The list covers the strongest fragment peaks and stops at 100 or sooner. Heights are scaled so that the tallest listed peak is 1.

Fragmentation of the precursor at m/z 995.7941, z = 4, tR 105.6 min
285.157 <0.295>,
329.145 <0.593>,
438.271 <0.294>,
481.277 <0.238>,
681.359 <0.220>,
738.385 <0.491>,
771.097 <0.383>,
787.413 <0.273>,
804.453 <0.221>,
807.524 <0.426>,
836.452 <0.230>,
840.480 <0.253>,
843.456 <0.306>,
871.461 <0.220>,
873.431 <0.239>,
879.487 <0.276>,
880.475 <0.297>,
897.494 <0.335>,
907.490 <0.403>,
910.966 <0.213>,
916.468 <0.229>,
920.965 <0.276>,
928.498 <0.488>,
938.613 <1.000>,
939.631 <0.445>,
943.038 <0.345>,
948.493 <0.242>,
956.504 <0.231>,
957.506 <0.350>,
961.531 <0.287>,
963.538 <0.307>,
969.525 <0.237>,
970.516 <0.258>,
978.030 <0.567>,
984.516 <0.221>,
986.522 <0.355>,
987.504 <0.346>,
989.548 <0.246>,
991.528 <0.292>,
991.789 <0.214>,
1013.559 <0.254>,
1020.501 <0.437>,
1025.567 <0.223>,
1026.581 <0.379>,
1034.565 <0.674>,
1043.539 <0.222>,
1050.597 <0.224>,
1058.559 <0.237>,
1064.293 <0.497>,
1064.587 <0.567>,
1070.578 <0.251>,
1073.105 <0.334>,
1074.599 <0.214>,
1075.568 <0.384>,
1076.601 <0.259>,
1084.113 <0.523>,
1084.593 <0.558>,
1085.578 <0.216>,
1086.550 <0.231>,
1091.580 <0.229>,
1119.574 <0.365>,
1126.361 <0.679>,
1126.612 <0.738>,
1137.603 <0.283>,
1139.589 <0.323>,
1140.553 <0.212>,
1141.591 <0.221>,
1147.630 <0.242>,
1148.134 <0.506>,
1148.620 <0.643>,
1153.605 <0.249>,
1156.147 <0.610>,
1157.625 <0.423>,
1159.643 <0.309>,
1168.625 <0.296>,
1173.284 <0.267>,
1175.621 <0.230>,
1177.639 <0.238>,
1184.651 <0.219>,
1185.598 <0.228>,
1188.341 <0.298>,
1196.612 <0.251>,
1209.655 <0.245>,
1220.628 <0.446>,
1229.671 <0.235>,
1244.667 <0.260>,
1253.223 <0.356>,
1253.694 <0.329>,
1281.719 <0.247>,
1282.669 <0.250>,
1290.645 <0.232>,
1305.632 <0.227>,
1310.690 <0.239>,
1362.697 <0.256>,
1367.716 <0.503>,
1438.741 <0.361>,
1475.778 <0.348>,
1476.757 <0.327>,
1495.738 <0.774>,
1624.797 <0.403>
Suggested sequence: HAFEIIHLLTGENPLQVLVNAIINSGPREDSTRIGR [90%]
Modifications: none | Error: +2.0 ppm | Matched intensity: 29% | Cleavages seen: 11 of 35 | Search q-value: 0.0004 | Protein match: Small ribosomal subunit protein uS7 (Rps5, P97461) | Taxon: Mus musculus | Order not fixed by the main ion series: A2-L8, T10-E12, P14-L15, A21-R36
Fragment ions: 1034.565 y19++, 978.030 y18++, 1084.113 y20++, 1148.134 y21++, 738.385 b13++, 928.498 y17++, 1157.625 b10-H2O+, 907.490 b16++, 1075.568 y20-NH3++, 1253.223 y23++, 1475.778 b13+, 843.456 b15++, 1168.625 y10-H2O+, 285.157 int VNA, 438.271 int PLQV, 991.528 precursor-NH3++++, 961.531 b8+, 787.413 y7-NH3+, 1244.667 y23-NH3++, 1013.559 b18++, 1281.719 y35+++, 948.493 b17-NH3++, 481.277 b8++, 969.525 y27+++, 916.468 y8-NH3+, 1025.567 y19-H2O++, 681.359 b12++, 871.461 y16++, 1074.599 b9+

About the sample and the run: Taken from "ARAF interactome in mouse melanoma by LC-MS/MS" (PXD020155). Species sampled: Mus musculus. Conditions of this sample: strain: NRAS-mutated mouse melanoma cells; material: cultured melanoma cells; medium: HAM F-12 with 10% fetal bovine serum; extract: anti-ARAF immunoprecipitation, on-bead tryptic digest. Proteolysis: trypsin. Mass spectrometer: Q Exactive HF-X. Fragmentation method: HCD.